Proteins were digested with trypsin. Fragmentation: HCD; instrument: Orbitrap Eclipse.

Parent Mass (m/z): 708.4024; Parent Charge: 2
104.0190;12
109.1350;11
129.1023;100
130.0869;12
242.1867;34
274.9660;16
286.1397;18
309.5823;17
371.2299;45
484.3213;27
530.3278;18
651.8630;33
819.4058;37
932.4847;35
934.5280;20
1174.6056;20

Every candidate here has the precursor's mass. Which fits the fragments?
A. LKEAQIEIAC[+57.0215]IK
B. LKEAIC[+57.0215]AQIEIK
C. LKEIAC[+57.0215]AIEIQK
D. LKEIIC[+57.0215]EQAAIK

D

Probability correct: 0.99
Peaks accounted for:
* 129.1023 = y1-H2O
* 130.0869 = y1-NH3
* 242.1867 = b2
* 371.2299 = b3
* 484.3213 = b4
* 530.3278 = y5
* 651.8630 = y11++
* 819.4058 = y7
* 932.4847 = y8
* 1174.6056 = y10